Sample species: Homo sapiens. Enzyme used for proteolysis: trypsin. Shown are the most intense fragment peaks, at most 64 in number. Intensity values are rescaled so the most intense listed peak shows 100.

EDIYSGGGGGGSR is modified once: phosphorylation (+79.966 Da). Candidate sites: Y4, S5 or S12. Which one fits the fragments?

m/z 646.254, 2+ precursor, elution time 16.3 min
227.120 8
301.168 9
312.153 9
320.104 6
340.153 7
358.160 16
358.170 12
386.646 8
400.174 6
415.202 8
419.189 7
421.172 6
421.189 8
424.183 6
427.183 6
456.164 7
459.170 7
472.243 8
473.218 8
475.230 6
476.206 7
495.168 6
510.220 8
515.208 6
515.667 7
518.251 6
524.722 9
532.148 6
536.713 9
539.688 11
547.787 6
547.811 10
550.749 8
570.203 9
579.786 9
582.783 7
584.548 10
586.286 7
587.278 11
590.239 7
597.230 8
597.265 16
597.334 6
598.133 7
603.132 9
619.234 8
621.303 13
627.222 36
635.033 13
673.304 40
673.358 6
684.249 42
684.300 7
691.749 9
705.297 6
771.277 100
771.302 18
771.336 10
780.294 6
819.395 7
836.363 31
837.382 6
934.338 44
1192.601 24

It is on S12, making the peptide EDIYSGGGGGGS(+79.97)R. The observation of y6+ at 570.203, y7+ at 627.222 and y8+ at 684.249 is consistent with S12 and inconsistent with S5. Agreement with y7+ at 627.222, y8+ at 684.249 and y9+ at 771.277 is found for S12 but not for Y4.

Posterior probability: 0.99
Peak labels: 340.15 [b3-H2O+], 358.16 [b3+], 415.20 [y5-H3PO4+], 456.16 [y4+], 475.23 [y11-H3PO4++], 495.17 [y5-H2O+], 515.21 [y11-H2O++], 570.20 [y6+], 590.24 [b5-H2O+], 597.27 [p-H3PO4++], 627.22 [y7+], 673.30 [y9-H3PO4+], 684.25 [y8+], 771.28 [y9+], 836.36 [y10-H3PO4+], 934.34 [y10+]